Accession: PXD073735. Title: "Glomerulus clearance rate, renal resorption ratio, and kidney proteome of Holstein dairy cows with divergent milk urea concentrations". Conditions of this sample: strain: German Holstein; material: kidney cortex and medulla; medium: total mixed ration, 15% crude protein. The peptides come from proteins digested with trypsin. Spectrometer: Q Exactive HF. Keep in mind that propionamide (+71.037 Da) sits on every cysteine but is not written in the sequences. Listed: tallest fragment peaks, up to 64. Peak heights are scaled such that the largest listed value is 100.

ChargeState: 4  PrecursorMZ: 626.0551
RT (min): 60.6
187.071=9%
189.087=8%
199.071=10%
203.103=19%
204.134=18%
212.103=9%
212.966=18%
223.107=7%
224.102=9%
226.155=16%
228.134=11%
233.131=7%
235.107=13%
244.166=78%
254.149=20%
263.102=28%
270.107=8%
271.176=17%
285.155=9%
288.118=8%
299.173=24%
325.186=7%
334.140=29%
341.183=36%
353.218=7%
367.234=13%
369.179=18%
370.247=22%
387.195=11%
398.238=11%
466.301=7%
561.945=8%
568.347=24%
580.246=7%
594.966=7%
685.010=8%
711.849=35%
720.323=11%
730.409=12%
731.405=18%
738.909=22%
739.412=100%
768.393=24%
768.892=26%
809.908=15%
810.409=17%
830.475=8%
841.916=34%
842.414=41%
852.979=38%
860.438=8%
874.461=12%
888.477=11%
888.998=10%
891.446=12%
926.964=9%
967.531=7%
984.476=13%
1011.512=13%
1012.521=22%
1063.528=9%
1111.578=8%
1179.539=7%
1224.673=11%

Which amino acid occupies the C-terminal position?
Lysine, i.e. K.

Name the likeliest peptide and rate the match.
ESAVFDAVM[+15.9949]ICSGHHVYPNIPK
How sure: 99%

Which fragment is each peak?
y2: 244.166
y5: 568.347
y6: 731.405
y7: 830.475
y8: 967.531
y12²⁺: 711.849
y13²⁺: 768.393
y14²⁺: 841.916
y15²⁺: 891.446
y16²⁺: 926.964
y17²⁺: 984.476
b3: 288.118
b4: 387.195
b7: 720.323
y2-H2O: 226.155
y14-CH4SO²⁺: 809.908
b2-H2O: 199.071
b3-H2O: 270.107
b4-H2O: 369.179
a2: 189.087
int(PNI): 325.186
int(FDA): 334.140
y13²⁺ M+1: 768.892
y14-CH4SO²⁺ M+1: 810.409
y14²⁺ M+1: 842.414
Another precursor seems to contribute: VAGGLPGVLVHTDAAQALGK [z=3] - y2 204.134, b3 228.134, b4 285.155, b5 398.238, y9 874.461